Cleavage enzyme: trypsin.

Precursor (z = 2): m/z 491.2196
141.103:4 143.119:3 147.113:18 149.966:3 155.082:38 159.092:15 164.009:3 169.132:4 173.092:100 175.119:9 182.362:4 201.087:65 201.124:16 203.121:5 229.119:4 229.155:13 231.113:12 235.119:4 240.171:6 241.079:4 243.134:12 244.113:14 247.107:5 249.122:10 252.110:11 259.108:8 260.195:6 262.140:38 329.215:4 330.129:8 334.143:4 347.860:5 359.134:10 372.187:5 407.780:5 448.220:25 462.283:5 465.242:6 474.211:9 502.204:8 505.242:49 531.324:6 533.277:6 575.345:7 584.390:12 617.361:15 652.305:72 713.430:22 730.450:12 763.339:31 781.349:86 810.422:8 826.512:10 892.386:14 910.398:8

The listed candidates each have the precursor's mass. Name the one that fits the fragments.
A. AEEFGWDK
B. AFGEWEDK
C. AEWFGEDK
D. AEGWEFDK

The answer is A, AEEFGWDK. Number of matched b and y ions: 9 for A, 4 for B, 5 for C and 5 for D.

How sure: 0.99
Fragment assignments: 147.113: y1; 159.092: imm. W; 173.092: a2; 201.087: b2; 262.140: y2; 330.129: b3; 359.134: internal-GWD; 448.220: y3; 505.242: y4; 652.305: y5; 763.339: y6-H2O; 781.349: y6; 892.386: y7-H2O; 910.398: y7